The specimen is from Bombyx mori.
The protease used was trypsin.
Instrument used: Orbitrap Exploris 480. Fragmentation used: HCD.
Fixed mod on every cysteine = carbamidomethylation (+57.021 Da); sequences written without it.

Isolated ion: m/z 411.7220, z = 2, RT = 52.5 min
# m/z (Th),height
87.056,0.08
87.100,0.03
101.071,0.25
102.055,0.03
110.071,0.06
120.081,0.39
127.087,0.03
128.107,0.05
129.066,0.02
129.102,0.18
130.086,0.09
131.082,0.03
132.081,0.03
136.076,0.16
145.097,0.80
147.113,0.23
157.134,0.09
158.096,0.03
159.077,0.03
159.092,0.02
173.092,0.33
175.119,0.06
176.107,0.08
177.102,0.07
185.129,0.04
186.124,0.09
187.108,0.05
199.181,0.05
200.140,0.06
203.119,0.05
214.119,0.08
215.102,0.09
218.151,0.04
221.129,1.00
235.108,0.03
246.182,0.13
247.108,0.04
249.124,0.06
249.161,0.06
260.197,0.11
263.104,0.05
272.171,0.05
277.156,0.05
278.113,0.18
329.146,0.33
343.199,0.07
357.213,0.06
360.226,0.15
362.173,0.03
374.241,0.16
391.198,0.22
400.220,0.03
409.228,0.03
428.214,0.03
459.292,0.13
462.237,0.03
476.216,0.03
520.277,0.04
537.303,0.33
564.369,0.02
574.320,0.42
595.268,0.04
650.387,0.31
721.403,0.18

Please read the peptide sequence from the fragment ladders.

Neutral precursor mass: 821.429 Da, from m/z 411.7220 at charge 2+.

The y-ion series, read from the C-terminus, with a start of 19.018 (water plus a proton):
y1 147.113: +128.095 = K
y2 246.182: +99.069 = V
y3 360.226: +114.044 = N
y4 459.292: +99.066 = V
y5 574.320: +115.028 = D
Step from the last y ion to MH+: 248.12 = perhaps F + T (order unknown)

Sequence with mass gaps: <248.12>DVNVK.

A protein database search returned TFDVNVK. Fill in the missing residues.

Gap 248.12 -> TF (248.116)
Whole peptide: calculated 821.428 Da, measured 821.429.

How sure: high
Matched peaks: 87.056 [immonium N], 120.081 [immonium F], 129.102 [y1-18], 130.086 [y1-17], 147.113 [y1], 221.129 [a2], 246.182 [y2], 249.124 [b2], 329.146 [DVN internal], 343.199 [y3-17], 360.226 [y3], 362.173 [FDV internal], 428.214 [DVNV internal], 459.292 [y4], 476.216 [FDVN internal], 574.320 [y5]